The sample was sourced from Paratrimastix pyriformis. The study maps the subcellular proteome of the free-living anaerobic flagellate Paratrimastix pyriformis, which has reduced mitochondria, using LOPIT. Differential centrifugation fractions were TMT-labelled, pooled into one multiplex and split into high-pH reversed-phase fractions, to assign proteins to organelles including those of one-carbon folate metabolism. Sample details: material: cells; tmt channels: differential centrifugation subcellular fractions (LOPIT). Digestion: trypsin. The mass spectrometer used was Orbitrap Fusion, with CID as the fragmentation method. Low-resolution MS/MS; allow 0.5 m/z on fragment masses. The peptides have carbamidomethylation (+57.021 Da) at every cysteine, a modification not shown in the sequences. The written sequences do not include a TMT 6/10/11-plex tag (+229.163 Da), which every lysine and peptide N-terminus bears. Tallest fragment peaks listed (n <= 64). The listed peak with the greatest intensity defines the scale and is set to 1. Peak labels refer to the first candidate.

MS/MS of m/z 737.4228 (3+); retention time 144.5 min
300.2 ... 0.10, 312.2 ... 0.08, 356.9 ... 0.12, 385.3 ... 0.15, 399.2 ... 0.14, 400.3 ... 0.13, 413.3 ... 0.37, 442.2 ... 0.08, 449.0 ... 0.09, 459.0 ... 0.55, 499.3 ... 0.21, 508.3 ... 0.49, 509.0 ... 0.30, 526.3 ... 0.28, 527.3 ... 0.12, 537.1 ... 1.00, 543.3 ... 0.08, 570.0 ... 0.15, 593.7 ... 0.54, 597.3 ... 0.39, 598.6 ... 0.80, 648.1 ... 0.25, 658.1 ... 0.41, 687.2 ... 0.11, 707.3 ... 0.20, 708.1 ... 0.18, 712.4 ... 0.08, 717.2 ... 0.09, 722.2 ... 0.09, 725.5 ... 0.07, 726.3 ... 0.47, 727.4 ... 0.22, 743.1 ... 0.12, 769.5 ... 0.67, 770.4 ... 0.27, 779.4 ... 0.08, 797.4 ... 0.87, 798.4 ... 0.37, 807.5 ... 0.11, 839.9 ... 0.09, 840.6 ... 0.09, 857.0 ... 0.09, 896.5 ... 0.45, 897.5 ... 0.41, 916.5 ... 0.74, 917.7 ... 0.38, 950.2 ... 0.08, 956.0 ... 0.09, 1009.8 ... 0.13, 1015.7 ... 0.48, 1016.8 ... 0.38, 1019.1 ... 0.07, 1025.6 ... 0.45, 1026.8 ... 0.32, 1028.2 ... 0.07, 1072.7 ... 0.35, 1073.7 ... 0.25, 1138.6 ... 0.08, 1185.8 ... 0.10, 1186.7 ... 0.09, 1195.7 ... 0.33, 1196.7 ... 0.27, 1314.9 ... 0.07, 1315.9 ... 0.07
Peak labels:
- 312.2: y2+
- 413.3: y3+
- 526.3: y4+
- 597.3: y5+
- 726.3: y6+
- 797.4: y7+
- 896.5: y8+
- 449.0: y8++
- 1025.6: y9+
- 1138.6: y10+
- 570.0: y10++
- 1195.7: y11+
- 648.1: y12++
- 956.0: y19++
- 499.3: b3+
- 712.4: b6+
- 356.9: b6++
- 769.5: b7+
- 385.3: b7++
- 916.5: b8+
- 1015.7: b9+
- 1072.7: b10+
- 537.1: b10++
- 1185.8: b11+
- 593.7: b11++
- 1314.9: b12+
- 658.1: b12++
- 707.3: b13++
- 743.1: b14++
- 950.2: b18++
- 779.4: y7-H2O+
- 1009.8: b19-H2O++
- 399.2: y7++ or y11+++
- 508.3: y4-H2O+ or b9++
- 598.6: y11++ or b4+
- 527.3: y4+ M+1
- 727.4: y6+ M+1
- 770.4: b7+ M+1
- 798.4: y7+ M+1
- 917.7: b8+ M+1
- 1016.8: b9+ M+1
- 1026.8: y9+ M+1
- 1073.7: b10+ M+1
- 1186.7: b11+ M+1
- 1196.7: y11+ M+1
- 1315.9: b12+ M+1
Possible sequences:
#1 AVVVGGGFVGLEVAEALTHR: 0.99
Formula: C97[13C]4H165N26[15N]O28; Error: +2.0 ppm; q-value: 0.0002; Protein match: Coenzyme A disulfide reductase (PAPYR_10563, A0ABQ8U5N0); Position in protein: 156-175; Taxon: Paratrimastix pyriformis; Neutral mass: 2209.247 Da; Order not shown by the fragments: V4-G6, H19-R20